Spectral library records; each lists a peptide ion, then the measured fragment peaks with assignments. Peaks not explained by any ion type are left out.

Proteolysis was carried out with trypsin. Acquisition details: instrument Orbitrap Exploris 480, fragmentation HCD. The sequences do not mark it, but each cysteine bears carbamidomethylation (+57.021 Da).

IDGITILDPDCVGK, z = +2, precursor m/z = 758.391
pk 1402.6818 5 y13
pk 1117.5544 70 y10
pk 1016.5074 26 y9
pk 903.4229 63 y8
pk 790.3395 43 y7
pk 675.3123 100 y6
pk 613.3587 10 b6
pk 595.3457 12 b6-H2O
pk 585.3578 5 a6
pk 500.2696 15 b5
pk 482.2609 31 b5-H2O
pk 472.2756 4 a5
pk 472.1860 5 internal PDCV
pk 463.2334 11 y4
pk 399.2239 9 b4
pk 387.1877 12 internal DGIT
pk 373.1154 4 internal PDC
pk 371.2285 36 a4
pk 303.2024 4 y3
pk 286.1393 73 b3
pk 272.1595 8 internal GIT
pk 258.1444 8 a3
pk 254.1494 5 internal GIT-H2O
pk 229.1181 23 b2
pk 215.1392 13 internal IT
pk 213.0869 5 internal DP
pk 204.1341 10 y2
pk 201.1229 11 a2
pk 197.1287 4 internal IT-H2O
pk 187.1442 17 internal IT-CO
pk 187.1078 4 y2-NH3
pk 171.1125 4 internal GI
pk 147.1124 7 y1
pk 143.1179 18 internal GI-CO
pk 129.1021 10 y1-H2O
Confidence: very high

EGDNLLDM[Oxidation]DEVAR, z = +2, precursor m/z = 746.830
pk 1077.5226 17 y9
pk 964.4401 92 y8
pk 900.4429 34 y8-CH4SO
pk 851.3544 100 y7
pk 787.3571 35 y7-CH4SO
pk 736.3324 22 y6
pk 529.2225 11 b5
pk 512.2011 18 b5-NH3
pk 511.2128 45 b5-H2O
pk 501.2307 13 a5
pk 399.1154 14 b4-NH3
pk 398.1286 22 b4-H2O
pk 345.2238 10 y3
pk 246.1565 14 y2
pk 175.1189 24 y1
Confidence: very high